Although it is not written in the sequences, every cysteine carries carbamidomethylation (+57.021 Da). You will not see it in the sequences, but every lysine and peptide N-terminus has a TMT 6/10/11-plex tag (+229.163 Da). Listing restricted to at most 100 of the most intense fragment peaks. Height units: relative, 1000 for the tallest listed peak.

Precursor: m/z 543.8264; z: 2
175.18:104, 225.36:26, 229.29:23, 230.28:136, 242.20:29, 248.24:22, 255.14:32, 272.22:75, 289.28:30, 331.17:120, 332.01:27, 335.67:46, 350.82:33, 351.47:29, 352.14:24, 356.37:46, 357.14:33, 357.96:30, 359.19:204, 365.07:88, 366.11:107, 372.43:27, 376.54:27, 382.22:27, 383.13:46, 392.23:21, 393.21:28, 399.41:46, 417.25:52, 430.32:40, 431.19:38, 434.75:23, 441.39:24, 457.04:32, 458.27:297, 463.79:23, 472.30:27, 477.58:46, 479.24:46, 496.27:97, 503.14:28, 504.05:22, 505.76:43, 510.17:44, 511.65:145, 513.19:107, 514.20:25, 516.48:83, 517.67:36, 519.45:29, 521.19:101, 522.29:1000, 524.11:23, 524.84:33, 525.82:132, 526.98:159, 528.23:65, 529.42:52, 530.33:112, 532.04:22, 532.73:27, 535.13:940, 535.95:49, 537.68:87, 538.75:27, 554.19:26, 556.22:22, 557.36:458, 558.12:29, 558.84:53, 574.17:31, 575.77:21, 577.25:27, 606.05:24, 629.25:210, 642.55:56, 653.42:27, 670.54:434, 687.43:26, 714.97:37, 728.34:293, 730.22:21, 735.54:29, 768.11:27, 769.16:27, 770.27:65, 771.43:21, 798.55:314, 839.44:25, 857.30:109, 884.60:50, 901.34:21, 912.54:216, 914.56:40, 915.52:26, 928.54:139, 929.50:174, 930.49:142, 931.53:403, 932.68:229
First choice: EVVLQNR
Est. probability: 99%
PTMs: only the fixed ones
Chemical formula: C44[13C]4H84N13[15N]O14
Calculated mass: 1085.6396 Da
Precursor mass error: -1.2 ppm
Intensity explained: 42%
Bonds covered: 6 of 6
Protein match: DmX protein 2 (PAPYR_9463, A0ABQ8UBZ1)
Residues: 2797-2803
Species: Paratrimastix pyriformis
Neutral mass: 1085.638 Da
Order taken from the database: none
Peak labels:
175.18 → y1
289.28 → y2
331.17 → a1
359.19 → b1
417.25 → y3
430.32 → a2
458.27 → b2
513.19 → y4-NH3
514.20 → y4-NH3 isotope
530.33 → y4
535.13 → prec-H2O++
557.36 → b3
629.25 → y5
670.54 → b4
728.34 → y6
798.55 → b5
912.54 → b6

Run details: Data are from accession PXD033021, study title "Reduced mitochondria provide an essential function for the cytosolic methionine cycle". The sample under study is from Paratrimastix pyriformis. Sample conditions: material: cells; tmt channels: differential centrifugation subcellular fractions (LOPIT). Peptides were generated by digestion with trypsin. Fragmentation was carried out by CID, with Orbitrap Fusion as the instrument. The fragment scans are low resolution (about ±0.5 m/z).